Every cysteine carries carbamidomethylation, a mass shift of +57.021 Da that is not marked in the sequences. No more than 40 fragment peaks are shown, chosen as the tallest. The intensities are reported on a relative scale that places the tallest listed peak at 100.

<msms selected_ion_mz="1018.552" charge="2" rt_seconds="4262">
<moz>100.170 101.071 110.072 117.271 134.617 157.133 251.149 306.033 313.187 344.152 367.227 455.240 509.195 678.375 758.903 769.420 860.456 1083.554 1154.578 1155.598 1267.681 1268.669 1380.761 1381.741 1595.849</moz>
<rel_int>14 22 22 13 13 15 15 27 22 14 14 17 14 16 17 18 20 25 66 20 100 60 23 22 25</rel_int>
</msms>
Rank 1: ALQGASQIIAEIRETHLW
ID confidence: good, 90%
Chemical formula: C91H146N26O27
Calculated mass: 2035.0851 Da
Cleavages seen: 6 of 17
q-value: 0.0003
Order taken from the database: A1-Q3, G4-A5, S6-Q7, I9-A10, E11-T15, H16-W18
Fragment annotation:
- Imm-Q, 101.071
- Imm-H, 110.072
- a2, 157.133
- internal-HL, 251.149
- b3, 313.187
- y3, 455.240
- b8, 769.420
- y8, 1083.554
- y10, 1267.681
- y11, 1380.761
- y13, 1595.849

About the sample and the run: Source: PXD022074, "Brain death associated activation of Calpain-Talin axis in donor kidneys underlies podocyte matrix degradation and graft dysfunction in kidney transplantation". The sample under study is from Homo sapiens. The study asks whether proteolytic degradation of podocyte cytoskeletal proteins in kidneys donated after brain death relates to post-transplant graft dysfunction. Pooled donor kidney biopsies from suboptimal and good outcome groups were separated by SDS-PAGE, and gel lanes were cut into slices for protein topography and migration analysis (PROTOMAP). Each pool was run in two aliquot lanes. Conditions of this sample: run type: fraction series; material: kidney cortex biopsy, pooled; fraction: gel slice 09. Cleaved with trypsin. Source instrument: Q Exactive HF.